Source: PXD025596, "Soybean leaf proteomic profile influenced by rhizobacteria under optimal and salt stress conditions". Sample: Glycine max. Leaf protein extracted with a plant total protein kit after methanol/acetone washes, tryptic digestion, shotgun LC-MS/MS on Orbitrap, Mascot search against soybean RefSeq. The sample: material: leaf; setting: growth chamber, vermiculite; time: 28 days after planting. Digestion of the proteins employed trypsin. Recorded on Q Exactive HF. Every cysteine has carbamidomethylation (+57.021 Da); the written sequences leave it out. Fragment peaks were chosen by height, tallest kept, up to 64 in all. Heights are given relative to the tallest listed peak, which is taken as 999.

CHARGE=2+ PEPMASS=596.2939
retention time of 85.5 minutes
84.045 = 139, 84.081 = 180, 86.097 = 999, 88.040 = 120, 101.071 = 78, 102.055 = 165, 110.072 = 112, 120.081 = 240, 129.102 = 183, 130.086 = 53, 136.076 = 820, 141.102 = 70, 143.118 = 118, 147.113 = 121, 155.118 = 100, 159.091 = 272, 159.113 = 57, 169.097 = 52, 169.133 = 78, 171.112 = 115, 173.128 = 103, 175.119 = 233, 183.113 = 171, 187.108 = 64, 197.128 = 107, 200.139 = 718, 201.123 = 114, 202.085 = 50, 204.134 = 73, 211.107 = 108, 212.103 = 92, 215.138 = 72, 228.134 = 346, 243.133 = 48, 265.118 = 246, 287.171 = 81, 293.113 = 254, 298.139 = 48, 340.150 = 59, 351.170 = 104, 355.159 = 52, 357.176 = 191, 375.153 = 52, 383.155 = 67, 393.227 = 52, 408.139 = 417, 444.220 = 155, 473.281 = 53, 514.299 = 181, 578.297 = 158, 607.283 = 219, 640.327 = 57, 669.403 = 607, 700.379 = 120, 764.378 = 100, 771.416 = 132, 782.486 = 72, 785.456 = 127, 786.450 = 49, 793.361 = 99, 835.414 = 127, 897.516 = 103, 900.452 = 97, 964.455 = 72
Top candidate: NIEAWGGLM(+15.99)GK (0.50); NLEAWGGLM(+15.99)GK (0.50)
Precursor neutral mass: 1190.573 Da
Annotated peaks (best match):
mz,ion
84.045,immonium E-H2O
84.081,immonium K-NH3
86.097,immonium L/I
102.055,immonium E
129.102,y1-H2O
130.086,y1-NH3
147.113,y1
159.091,immonium W
187.108,y2-NH3
200.139,a2
204.134,y2
211.107,b2-NH3
228.134,b2
287.171,y3-CH4SO
340.150,b3-NH3
351.170,y3
357.176,b3
514.299,y6-CH4SO
578.297,y6
700.379,y7-CH4SO
764.378,y7
771.416,y8-CH4SO
835.414,y8
900.452,y9-CH4SO
964.455,y9